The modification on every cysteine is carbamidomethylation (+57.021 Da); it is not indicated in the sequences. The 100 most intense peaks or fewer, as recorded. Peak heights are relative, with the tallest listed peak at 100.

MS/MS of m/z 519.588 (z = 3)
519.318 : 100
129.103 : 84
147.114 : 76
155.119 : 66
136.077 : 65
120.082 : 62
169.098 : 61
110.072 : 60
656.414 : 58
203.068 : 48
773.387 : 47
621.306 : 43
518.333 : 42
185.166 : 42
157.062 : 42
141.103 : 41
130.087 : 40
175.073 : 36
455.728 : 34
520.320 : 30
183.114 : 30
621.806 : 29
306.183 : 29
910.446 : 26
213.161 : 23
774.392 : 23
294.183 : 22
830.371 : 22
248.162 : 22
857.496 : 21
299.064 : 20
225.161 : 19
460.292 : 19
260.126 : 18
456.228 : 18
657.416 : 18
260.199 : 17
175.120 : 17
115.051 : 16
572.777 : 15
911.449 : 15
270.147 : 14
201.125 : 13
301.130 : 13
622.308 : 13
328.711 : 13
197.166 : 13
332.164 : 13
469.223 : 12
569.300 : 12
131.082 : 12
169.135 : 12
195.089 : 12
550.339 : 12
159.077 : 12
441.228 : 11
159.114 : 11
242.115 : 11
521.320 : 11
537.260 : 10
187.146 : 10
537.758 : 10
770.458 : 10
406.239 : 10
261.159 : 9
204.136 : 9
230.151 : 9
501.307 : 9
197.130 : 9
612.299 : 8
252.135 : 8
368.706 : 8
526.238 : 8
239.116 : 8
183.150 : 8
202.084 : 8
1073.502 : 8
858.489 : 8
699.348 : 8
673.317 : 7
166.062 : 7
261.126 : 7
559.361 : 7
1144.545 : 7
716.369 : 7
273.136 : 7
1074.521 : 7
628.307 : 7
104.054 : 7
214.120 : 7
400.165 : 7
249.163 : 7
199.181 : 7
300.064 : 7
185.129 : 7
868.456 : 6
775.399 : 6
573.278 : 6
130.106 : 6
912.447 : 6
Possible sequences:
1) SDIPAYHGFYGTTK (0.99)
Chemical formula: C72H101N17O22
Calculated mass: 1555.7307 Da
Cleavages seen: 10 of 13
Protein match: Probable circularly permuted 1,3-beta-glucanase PGA52 (PGA52, Q59L72)
Residues: 187-200
Organism: Candida albicans
Fragment assignments: 147.114 y1 | 248.162 y2 | 569.300 y5 | 716.369 y6 | 773.387 y7 | 910.446 y8 | 455.728 y8²⁺ | 1073.502 y9 | 537.260 y9²⁺ | 1144.545 y10 | 572.777 y10²⁺ | 621.306 y11²⁺ | 203.068 b2 | 129.103 y1-H2O | 130.087 y1-NH3 | 230.151 y2-H2O | 612.299 y11-H2O²⁺ | 175.073 a2 | 242.115 internal GTT-H2O | 260.126 internal GTT | 332.164 internal PAY | 469.223 internal PAYH | 673.317 internal PAYHGF | 110.072 Imm-H | 120.082 Imm-F | 136.077 Imm-Y | 130.106 y1-H2O isotope | 249.163 y2 isotope | 261.126 internal GTT isotope | 456.228 y8²⁺ isotope | 537.758 y9²⁺ isotope | 573.278 y10²⁺ isotope | 621.806 y11²⁺ isotope | 622.308 y11²⁺ 2nd isotope | 774.392 y7 isotope | 775.399 y7 2nd isotope | 911.449 y8 isotope | 912.447 y8 2nd isotope

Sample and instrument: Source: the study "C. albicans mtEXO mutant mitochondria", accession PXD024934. Species sampled: Candida albicans. Conditions of this sample: material: isolated mitochondria; extract: FASP trypsin digest. Protease: trypsin. Setup: LTQ Orbitrap Elite, HCD.